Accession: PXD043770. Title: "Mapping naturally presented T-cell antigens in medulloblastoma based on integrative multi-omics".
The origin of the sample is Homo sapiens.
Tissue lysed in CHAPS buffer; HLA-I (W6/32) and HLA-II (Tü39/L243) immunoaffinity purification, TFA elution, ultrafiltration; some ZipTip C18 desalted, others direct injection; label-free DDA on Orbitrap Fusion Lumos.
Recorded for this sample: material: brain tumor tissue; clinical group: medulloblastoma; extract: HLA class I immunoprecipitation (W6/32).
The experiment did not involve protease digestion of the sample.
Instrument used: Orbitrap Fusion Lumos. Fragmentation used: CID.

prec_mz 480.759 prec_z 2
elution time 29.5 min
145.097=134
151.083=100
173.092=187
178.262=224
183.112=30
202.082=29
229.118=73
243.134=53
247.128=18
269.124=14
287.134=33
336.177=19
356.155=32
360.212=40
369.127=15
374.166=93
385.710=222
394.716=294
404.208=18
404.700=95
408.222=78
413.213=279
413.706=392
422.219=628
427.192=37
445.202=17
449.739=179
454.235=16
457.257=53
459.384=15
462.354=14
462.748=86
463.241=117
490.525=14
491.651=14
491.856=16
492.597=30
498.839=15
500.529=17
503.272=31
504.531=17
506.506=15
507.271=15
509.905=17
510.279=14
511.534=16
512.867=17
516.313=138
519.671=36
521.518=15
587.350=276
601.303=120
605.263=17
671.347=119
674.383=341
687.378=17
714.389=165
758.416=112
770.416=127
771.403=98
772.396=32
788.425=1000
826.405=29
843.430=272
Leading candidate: TANSARLEV
How sure: firm, 99%
Modifications: none
Formula: C39H69N13O15
Source protein: Glial fibrillary acidic protein (GFAP, P14136)
Position in protein: 131-139
Taxon: Homo sapiens
Neutral mass: 959.503 Da
Ions assigned: 145.097 a2; 173.092 b2; 202.082 internal NS; 229.118 y2-H2O; 243.134 internal LE; 247.128 y2; 269.124 b3-H2O; 287.134 b3; 356.155 b4-H2O; 360.212 y3; 374.166 b4; 385.710 y7-H2O 2+; 394.716 y7 2+; 413.213 b8-H2O 2+; 413.706 b8-NH3 2+; 422.219 b8 2+; 427.192 b5-H2O; 445.202 b5; 516.313 y4; 587.350 y5; 601.303 b6; 674.383 y6; 714.389 b7; 770.416 y7-H2O; 771.403 y7-NH3; 788.425 y7; 826.405 b8-NH3; 843.430 b8